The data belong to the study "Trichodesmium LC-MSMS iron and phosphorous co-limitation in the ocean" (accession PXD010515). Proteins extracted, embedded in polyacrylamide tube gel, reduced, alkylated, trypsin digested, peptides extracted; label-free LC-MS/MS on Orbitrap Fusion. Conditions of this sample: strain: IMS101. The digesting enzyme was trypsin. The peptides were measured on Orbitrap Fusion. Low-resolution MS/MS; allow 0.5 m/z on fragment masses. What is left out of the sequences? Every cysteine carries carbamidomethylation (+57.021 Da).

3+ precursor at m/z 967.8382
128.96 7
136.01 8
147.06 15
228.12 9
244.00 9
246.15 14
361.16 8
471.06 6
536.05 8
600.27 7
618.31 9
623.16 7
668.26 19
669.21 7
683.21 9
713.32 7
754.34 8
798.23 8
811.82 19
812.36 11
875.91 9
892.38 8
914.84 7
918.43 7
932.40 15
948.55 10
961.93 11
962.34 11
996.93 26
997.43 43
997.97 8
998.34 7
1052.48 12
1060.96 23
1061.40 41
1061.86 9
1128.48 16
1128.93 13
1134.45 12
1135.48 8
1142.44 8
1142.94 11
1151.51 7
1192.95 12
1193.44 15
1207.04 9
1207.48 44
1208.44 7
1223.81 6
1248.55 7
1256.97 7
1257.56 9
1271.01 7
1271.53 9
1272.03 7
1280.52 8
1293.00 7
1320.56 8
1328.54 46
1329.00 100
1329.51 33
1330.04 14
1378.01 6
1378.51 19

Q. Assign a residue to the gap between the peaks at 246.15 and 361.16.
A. The gap comes to 115.01. The residue that fits is aspartate (D), residue mass 115.03.

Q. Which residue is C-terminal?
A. It is lysine (K).

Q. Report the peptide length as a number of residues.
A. 24 residues.

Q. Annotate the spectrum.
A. y1 +K 147.06; y2 +V 246.15; y3 +D 361.16; y5 +EQ 618.31; y9 1151.51; y20++ 1223.81; b6 668.26; b9 +EIS 997.43; b13++ 754.34; b14++ +D 811.82; b15++ +Q 875.91; b16++ +I 932.40; b18++ +EQ 1061.40; b19++ +Y 1142.94; b20++ +E 1207.48; b21++ +Q 1271.53; b22++ +D 1329.00; b23++ +V 1378.51; y1-H2O 128.96; y2-H2O 228.12; y4-H2O 471.06; y5-H2O 600.27; y9-NH3 1134.45; b17++ or y16++ 996.93; precursor-H2O+++ 961.93; imm Y 136.01; b6 iso1 669.21; y9-NH3 iso1 1135.48

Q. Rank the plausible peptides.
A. VSIRPDEISQIIRDQIEQYEQDVK, probability 0.99

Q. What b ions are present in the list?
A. b6, b9, b13, b14, b15, b16, b18, b19, b20, b21, b22 and b23.